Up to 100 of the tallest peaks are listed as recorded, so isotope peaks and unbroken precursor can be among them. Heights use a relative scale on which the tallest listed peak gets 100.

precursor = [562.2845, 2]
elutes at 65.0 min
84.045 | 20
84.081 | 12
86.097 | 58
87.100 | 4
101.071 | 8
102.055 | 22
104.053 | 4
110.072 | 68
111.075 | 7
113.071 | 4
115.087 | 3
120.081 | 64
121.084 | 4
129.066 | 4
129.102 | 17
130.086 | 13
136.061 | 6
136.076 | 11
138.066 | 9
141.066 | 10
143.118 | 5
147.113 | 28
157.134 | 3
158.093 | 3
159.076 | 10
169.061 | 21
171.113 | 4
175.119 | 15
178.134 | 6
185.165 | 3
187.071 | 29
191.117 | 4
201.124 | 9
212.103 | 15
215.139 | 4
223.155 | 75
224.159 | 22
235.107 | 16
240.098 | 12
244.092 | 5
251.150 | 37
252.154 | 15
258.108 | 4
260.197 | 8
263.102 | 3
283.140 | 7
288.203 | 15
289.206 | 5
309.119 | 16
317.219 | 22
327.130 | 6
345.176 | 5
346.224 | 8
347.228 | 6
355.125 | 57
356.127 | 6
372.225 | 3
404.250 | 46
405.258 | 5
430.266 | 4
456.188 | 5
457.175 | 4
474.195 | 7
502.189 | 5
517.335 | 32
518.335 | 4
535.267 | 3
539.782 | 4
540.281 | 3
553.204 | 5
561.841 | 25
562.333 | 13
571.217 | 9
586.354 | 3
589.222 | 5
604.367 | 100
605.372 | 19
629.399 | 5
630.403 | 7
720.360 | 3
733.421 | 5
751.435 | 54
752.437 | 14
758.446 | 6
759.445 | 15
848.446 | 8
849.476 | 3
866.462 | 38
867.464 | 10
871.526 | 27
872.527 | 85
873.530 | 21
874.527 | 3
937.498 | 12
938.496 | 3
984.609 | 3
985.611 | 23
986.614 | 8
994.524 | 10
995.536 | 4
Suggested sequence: EGADFSLSGLK
Match confidence: near certain, 99%
Modifications: none | Elemental formula: C49H78N12O18 | Precursor error: -1.1 ppm | Share of listed intensity explained: 55% | Bonds covered: 10 of 10 | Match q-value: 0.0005
Interpreted peaks:
  604.367 y6
  120.081 Imm-F
  86.097 Imm-L/I
  355.125 b4-H2O
  751.435 y7
  404.250 y4
  866.462 y8
  517.335 y5
  187.071 b2
  147.113 y1
  317.219 y3
  102.055 a1
  169.061 b2-H2O
  84.045 Imm-E-H2O
  605.372 y6 M+1
  129.102 y1-H2O
  235.107 internal FS
  752.437 y7 M+1
  130.086 y1-NH3
  937.498 y9
  240.098 b3-H2O
  84.081 Imm-K-NH3
  159.076 a2
  867.464 y8 M+1
  994.524 y10
  201.124 internal SL
  260.197 y2
  848.446 y8-H2O
  101.071 internal GA-CO
  356.127 b4-H2O M+1
  405.258 y4 M+1
  502.189 b5-H2O
  733.421 y7-H2O
  589.222 b6-H2O
  143.118 internal GL-CO
  345.176 internal SLSG
  244.092 internal GAD
  129.066 internal GA
  518.335 y5 M+1
  258.108 b3
  995.536 y10 M+1
  171.113 internal GL
  121.084 Imm-F M+1
  87.100 Imm-L/I M+1
  586.354 y6-H2O
  263.102 internal DF
  938.496 y9 M+1

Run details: Material from Methylocystis hydrogenophila was analysed. Experimental condition: strain: SC2; material: cells. Peptides were produced with trypsin as the protease. MS/MS acquired on Q Exactive.